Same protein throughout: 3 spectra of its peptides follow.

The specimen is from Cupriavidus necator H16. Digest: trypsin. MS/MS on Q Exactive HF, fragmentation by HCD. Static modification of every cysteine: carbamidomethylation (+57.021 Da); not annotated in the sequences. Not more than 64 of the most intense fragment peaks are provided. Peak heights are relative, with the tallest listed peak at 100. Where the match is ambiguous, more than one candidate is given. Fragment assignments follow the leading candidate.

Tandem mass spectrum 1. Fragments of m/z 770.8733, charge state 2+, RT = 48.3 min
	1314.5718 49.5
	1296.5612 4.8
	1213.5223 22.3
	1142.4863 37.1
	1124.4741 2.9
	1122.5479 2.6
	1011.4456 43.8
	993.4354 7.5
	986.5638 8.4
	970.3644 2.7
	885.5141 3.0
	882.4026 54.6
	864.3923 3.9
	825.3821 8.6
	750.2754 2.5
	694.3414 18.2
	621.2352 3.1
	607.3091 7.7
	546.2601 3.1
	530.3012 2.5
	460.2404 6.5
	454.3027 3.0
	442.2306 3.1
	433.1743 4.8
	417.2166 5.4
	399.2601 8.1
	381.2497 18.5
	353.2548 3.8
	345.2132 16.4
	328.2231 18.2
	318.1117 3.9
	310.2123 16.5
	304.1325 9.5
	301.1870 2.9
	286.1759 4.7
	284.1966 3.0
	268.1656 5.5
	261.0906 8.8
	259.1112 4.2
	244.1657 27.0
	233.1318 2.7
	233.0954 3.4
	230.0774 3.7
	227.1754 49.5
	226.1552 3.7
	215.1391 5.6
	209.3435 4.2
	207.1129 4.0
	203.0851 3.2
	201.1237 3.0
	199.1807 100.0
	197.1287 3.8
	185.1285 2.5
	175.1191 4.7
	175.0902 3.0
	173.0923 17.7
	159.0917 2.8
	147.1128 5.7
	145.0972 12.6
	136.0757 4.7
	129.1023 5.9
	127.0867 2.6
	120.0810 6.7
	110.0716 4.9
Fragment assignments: 199.1807 (a(2)) | 882.4026 (y(8)) | 227.1754 (b(2)) | 1314.5718 (y(12)) | 1011.4456 (y(9)) | 1142.4863 (y(10)) | 244.1657 (y(2)) | 1213.5223 (y(11)) | 381.2497 (b(4)-H2O) | 694.3414 (y(6)) | 328.2231 (b(3)) | 173.0923 (TA internal) | 310.2123 (b(3)-H2O) | 345.2132 (y(3)) | 145.0972 (TA-CO internal) | 304.1325 (TAM internal) | 261.0906 (ME internal) | 825.3821 (y(7)) | 399.2601 (b(4)) | 607.3091 (y(5)) | 993.4354 (y(9)-H2O) | 120.0810 (Imm-F) | 460.2404 (y(4)) | 129.1023 (y(1)-H2O) | 147.1128 (y(1)) | 215.1391 (IT internal) | 268.1656 (ITA-H2O internal) | 417.2166 (ITAM internal) | 1296.5612 (y(12)-H2O) | 433.1743 (TAME internal) | 286.1759 (ITA internal) | 318.1117 (MEG internal) | 864.3923 (y(8)-H2O) | 197.1287 (IT-H2O internal) | 226.1552 (y(2)-H2O) | 233.0954 (ME-CO internal) | 203.0851 (AM internal) | 442.2306 (y(4)-H2O) | 175.0902 (AM-CO internal) | 1124.4741 (y(10)-H2O) | 530.3012 (b(5))
Candidate sequences:
1. LITAMEGMSFDTPK (prob. 99%)

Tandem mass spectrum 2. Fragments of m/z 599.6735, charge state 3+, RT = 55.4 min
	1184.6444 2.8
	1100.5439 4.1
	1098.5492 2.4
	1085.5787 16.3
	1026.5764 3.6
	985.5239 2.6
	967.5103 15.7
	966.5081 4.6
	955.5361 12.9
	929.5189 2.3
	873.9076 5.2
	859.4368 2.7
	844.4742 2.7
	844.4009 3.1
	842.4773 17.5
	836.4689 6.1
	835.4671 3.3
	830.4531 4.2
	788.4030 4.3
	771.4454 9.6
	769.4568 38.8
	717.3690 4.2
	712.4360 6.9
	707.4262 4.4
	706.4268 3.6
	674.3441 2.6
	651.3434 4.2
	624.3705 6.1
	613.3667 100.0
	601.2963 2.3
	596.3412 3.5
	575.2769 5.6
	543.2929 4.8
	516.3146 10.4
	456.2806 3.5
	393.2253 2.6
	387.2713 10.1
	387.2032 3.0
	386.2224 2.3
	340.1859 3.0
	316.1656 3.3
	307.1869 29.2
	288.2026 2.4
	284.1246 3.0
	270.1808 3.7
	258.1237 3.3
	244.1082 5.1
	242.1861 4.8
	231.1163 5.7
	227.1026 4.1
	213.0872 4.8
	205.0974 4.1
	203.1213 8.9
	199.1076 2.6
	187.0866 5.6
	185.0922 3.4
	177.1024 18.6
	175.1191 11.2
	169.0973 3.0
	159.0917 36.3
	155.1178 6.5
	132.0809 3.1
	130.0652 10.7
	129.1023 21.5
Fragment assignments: 613.3667 (y(5)) | 769.4568 (y(7)) | 159.0917 (Imm-W) | 307.1869 (y(5)++) | 842.4773 (b(8)) | 1085.5787 (b(10)) | 955.5361 (y(8)) | 175.1191 (y(1)) | 516.3146 (y(4)) | 387.2713 (y(3)) | 771.4454 (b(7)) | 712.4360 (y(6)) | 624.3705 (b(6)) | 244.1082 (WG internal) | 242.1861 (b(2)) | 543.2929 (b(10)++) | 213.0872 (DP internal) | 227.1026 (PE internal) | 1026.5764 (y(9)) | 456.2806 (b(4)) | 596.3412 (y(5)-NH3) | 185.0922 (DP-CO internal) | 316.1656 (PAF internal) | 258.1237 (AW internal) | 284.1246 (DPA internal) | 340.1859 (PEL internal) | 387.2032 (PAFA internal) | 169.0973 (PA internal) | 1184.6444 (b(11)) | 199.1076 (PE-CO internal) | 386.2224 (b(7)++)
Candidate sequences:
1. IKVDPAFAWGVPELVR (prob. 99%)

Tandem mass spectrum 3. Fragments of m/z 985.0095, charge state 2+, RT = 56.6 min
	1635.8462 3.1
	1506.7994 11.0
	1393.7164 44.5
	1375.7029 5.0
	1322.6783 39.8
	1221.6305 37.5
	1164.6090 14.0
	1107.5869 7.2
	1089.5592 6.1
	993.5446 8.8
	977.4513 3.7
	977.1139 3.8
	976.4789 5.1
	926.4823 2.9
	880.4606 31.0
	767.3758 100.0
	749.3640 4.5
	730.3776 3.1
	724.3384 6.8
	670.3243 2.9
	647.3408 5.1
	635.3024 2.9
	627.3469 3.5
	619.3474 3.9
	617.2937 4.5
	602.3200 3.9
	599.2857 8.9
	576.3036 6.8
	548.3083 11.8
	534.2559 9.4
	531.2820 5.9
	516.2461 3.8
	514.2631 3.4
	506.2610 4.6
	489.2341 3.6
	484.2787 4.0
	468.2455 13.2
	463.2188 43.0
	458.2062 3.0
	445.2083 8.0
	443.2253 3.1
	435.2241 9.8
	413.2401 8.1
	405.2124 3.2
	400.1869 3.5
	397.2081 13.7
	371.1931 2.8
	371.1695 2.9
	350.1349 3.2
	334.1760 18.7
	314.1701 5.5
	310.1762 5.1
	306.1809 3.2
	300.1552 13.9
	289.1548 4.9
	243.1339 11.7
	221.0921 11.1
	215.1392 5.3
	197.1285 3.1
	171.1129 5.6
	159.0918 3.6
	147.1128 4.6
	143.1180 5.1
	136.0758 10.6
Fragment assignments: 767.3758 (y(7)) | 1393.7164 (y(14)) | 463.2188 (b(4)) | 1322.6783 (y(13)) | 1221.6305 (y(12)) | 880.4606 (y(8)) | 334.1760 (b(3)) | 1164.6090 (y(11)) | 300.1552 (GIE internal) | 397.2081 (y(3)) | 468.2455 (y(4)) | 548.3083 (a(5)) | 243.1339 (IE internal) | 221.0921 (b(2)) | 1506.7994 (y(15)) | 136.0758 (Imm-Y) | 435.2241 (a(4)) | 599.2857 (y(5)) | 993.5446 (y(9)) | 413.2401 (GIEI internal) | 445.2083 (b(4)-H2O) | 1107.5869 (y(10)) | 576.3036 (b(5)) | 1089.5592 (b(11)) | 171.1129 (GI internal) | 314.1701 (EIA internal) | 215.1392 (IE-CO internal) | 310.1762 (y(2)) | 976.4789 (b(10)) | 647.3408 (b(6)) | 143.1180 (GI-CO internal) | 1375.7029 (y(14)-H2O) | 147.1128 (y(1)) | 749.3640 (y(7)-H2O) | 619.3474 (a(6)) | 306.1809 (a(3)) | 730.3776 (b(7)-H2O) | 1635.8462 (y(16)) | 458.2062 (PAMAS internal) | 670.3243 (y(6))
Candidate sequences:
1. YGIEIATGGNILPAMASYK (prob. 99%)

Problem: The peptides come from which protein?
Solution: ABC transporter permease (H16_A2257, Q0K9G7).

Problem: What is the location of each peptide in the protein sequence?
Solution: YGIEIATGGNILPAMASYK (247-265), LITAMEGMSFDTPK (331-344), IKVDPAFAWGVPELVR (365-380).

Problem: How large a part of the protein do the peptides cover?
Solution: 12% (49 of 395 residues).